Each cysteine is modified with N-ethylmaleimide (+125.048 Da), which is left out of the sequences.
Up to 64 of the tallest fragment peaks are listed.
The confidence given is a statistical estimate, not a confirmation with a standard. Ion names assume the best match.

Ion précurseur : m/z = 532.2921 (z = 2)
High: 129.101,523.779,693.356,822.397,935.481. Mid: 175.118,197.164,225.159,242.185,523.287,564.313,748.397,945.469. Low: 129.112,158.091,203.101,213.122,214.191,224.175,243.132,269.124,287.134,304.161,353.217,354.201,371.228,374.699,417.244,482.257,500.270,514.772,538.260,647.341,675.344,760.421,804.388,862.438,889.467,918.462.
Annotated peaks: {"175.118": "y1 +R", "304.161": "y2 +E", "417.244": "y3 +L", "564.313": "y4 +F", "693.356": "y5 +E", "822.397": "y6 +E", "935.481": "y7 +L", "242.185": "b2 +KL", "371.228": "b3 +E", "500.270": "b4 +E", "647.341": "b5 +F", "760.421": "b6 +L", "889.467": "b7 +E", "158.091": "y1-NH3", "287.134": "y2-NH3", "675.344": "y5-H2O", "804.388": "y6-H2O", "918.462": "y7-NH3", "224.175": "b2-H2O", "225.159": "b2-NH3", "353.217": "b3-H2O", "354.201": "b3-NH3", "482.257": "b4-H2O", "214.191": "a2", "523.287": "precursor-H2O^2", "523.779": "precursor-NH3^2", "243.132": "int. LE", "129.112": "immonium R"}
Peptide candidates:
#1 KLEEFLER, probability 99%
Monoisotopic mass: 1062.5710 Da
Mass error: -1.2 ppm
Matched intensity: 79%
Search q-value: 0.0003
Neutral mass: 1062.570 Da

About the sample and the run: Species listed for the study: Yarrowia lipolytica and Rhodotorula toruloides. The sample: strain: IFO0880; material: cells; method: label-free data-dependent acquisition, Orbitrap Fusion Lumos. The peptides result from digestion with trypsin. The spectra were recorded with HCD fragmentation.